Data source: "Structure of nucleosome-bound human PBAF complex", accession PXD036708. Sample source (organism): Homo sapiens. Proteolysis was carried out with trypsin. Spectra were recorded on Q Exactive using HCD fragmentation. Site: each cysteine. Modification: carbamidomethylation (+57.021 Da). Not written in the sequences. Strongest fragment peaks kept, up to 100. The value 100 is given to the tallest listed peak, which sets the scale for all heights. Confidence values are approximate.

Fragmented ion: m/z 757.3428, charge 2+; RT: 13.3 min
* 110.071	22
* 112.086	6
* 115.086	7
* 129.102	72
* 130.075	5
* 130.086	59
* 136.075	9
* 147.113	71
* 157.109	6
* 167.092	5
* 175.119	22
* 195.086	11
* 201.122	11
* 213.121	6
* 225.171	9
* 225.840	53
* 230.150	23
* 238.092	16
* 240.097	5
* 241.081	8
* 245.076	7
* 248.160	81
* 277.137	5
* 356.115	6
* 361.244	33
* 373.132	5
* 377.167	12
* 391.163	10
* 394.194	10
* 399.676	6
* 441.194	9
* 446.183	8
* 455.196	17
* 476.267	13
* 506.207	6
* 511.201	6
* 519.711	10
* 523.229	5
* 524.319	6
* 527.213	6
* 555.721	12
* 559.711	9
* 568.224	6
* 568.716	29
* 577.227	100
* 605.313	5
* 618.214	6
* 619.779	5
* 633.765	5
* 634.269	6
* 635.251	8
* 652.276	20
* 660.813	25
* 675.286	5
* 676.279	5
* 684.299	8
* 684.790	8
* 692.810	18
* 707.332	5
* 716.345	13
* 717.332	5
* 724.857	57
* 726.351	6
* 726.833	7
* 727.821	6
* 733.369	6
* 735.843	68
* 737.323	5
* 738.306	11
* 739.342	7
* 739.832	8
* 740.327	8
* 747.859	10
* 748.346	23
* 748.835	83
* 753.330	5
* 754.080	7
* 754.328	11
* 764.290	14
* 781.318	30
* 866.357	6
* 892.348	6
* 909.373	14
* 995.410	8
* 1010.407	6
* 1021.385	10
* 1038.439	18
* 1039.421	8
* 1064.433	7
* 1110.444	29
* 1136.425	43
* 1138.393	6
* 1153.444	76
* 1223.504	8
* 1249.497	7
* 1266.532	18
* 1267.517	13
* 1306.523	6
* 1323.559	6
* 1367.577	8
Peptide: [Carbamyl]-GHREEEQEDLTK [85%]
Chemical formula: C60H96N20O26 | Theoretical neutral mass: 1512.6805 Da | Share of listed intensity explained: 62% | Backbone bonds with an ion: 11 of 11 | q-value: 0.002 | From protein: SWI/SNF complex subunit SMARCC2 (SMARCC2, Q8TAQ2) | Species: Homo sapiens | Neutral mass: 1512.671 Da | Order not fixed by the main ion series: none
Assigned peaks: 577.227 b9++, 748.835 precursor-NH3++, 248.160 y2, 1153.444 b9, 129.102 y1-H2O, 147.113 y1, 130.086 y1-NH3, 1136.425 b9-NH3, 361.244 y3, 781.318 b6, 568.716 b9-NH3++, 748.346 precursor-H2O++, 230.150 y2-H2O, 110.071 H immonium, 652.276 b5, 1266.532 b10, 455.196 b7++, 238.092 b2, 909.373 b7, 764.290 b6-NH3, 716.345 y6-NH3, 476.267 y4, 377.167 b3-NH3, 391.163 b6++, 394.194 b3, 1021.385 b8-NH3, 519.711 b8++, 684.299 b11++, 1367.577 b11, 446.183 b7-H2O++, 635.251 b5-NH3, 1249.497 b10-NH3, 245.076 int ED, 506.207 b4-NH3, 634.269 b5-H2O, 733.369 y6, 568.224 b9-H2O++, 511.201 b8-NH3++, 112.086 R-NH3 immonium, 892.348 b7-NH3, 707.332 y11++, 605.313 y5, 523.229 b4, 373.132 int QED, 675.286 b11-H2O++, 633.765 b10++